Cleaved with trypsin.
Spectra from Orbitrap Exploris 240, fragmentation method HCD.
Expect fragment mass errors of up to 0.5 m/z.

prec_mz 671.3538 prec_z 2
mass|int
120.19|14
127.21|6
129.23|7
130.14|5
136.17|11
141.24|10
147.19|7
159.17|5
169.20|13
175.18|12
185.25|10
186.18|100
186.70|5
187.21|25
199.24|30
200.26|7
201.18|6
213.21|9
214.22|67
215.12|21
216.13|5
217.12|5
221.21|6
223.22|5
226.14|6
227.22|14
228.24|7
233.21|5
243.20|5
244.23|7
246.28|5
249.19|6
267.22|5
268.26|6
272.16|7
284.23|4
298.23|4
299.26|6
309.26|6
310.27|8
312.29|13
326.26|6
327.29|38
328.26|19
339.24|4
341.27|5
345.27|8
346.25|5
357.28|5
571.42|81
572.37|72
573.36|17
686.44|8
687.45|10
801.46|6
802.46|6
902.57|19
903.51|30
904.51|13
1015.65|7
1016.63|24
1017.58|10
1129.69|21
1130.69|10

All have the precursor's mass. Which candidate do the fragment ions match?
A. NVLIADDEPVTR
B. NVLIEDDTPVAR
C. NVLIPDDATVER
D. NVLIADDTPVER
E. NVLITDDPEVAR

The answer is NVLITDDPEVAR, option E. b and y ions that find a matching peak: 5 for A, 7 for B, 6 for C, 5 for D and 10 for E.

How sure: confident
Explained peaks: 175.18 is y1+; 186.18 is a2+; 214.22 is b2+; 246.28 is y2+; 299.26 is a3+; 309.26 is b3-H2O+; 310.27 is b3-NH3+; 327.29 is b3+; 345.27 is y3+; 571.42 is y5+; 686.44 is y6+; 801.46 is y7+; 902.57 is y8+; 1015.65 is y9+